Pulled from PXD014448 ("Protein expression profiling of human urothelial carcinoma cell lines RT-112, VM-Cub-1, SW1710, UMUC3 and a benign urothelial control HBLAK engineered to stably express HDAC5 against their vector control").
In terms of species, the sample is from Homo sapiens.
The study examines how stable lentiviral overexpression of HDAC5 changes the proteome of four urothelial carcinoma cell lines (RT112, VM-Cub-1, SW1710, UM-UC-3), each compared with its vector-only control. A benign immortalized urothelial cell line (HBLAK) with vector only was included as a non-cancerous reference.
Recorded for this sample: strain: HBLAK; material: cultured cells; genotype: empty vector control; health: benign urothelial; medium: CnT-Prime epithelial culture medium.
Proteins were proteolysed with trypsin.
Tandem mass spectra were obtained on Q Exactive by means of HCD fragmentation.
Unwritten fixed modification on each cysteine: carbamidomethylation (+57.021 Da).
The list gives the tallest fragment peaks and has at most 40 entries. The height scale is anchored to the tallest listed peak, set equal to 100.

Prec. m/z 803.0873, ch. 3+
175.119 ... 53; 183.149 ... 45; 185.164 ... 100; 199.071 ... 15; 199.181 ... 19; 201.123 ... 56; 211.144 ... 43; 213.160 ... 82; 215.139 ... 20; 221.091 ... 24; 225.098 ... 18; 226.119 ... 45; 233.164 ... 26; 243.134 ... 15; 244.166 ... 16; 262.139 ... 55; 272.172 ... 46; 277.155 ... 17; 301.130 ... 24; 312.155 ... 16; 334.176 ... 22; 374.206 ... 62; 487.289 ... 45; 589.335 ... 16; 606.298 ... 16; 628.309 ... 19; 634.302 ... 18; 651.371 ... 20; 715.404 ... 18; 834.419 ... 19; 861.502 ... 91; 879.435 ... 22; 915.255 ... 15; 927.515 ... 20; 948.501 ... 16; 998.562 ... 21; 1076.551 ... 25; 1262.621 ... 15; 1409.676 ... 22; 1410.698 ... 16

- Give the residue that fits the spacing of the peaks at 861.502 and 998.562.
  The gap amounts to 137.060; the matching residue is histidine (H) at residue mass 137.059.

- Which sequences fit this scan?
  {"YGLYHSLLEWFHPLYLLDK": "firm"}

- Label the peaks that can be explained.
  {"y2": 262.139, "y5": 651.371, "y7": 861.502, "y8": 998.562, "b2": 221.091, "b3": 334.176, "b5": 634.302, "b7": 834.419, "b9": 1076.551, "b10": 1262.621, "b11": 1409.676, "PLY internal": 374.206, "PLYL internal": 487.289, "PLYLLD internal": 715.404}

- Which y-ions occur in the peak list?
  y2, y5, y7 and y8.

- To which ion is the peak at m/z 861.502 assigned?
  Assignment for m/z 861.502: y7, i.e. the last 7 residues (PLYLLDK), charge 1+.